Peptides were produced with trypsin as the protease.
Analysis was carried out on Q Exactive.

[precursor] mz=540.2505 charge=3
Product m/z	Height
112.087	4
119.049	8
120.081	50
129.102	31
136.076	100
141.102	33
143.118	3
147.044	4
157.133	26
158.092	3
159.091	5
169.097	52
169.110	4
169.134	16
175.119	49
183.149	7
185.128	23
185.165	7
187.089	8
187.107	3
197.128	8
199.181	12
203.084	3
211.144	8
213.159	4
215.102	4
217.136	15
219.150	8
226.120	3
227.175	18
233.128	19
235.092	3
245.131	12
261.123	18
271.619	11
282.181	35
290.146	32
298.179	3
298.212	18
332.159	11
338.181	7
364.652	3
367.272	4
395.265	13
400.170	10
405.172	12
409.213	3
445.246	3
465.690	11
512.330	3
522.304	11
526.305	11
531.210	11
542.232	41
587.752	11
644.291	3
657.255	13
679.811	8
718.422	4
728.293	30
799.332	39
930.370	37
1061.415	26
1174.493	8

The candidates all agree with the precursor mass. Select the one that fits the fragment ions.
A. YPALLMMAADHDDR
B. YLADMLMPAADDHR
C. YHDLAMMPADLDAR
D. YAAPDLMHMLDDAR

Answer A: YPALLMMAADHDDR. Looking at matched b and y ions, we get 21 for A, 3 for B, 1 for C and 1 for D.

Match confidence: 0.99
Peak labels: 112.087: imm R-NH3, 136.076: imm Y, 141.102: PA-CO internal, 157.133: AL-CO internal, 158.092: y1-NH3, 169.097: PA internal, 175.119: y1, 185.128: AL internal, 199.181: LL-CO internal, 203.084: MA internal, 217.136: LM-CO internal, 227.175: LL internal, 233.128: a2, 245.131: LM internal, 261.123: b2, 271.619: y4(2+), 282.181: PAL internal, 290.146: y2, 298.212: ALL internal, 332.159: b3, 364.652: y6(2+), 395.265: PALL internal, 400.170: y7(2+), 405.172: y3, 445.246: b4, 465.690: y8(2+), 526.305: PALLM internal, 531.210: y9(2+), 542.232: y4, 587.752: y10(2+), 644.291: y11(2+), 657.255: y5, 679.811: y12(2+), 728.293: y6, 799.332: y7, 930.370: y8, 1061.415: y9, 1174.493: y10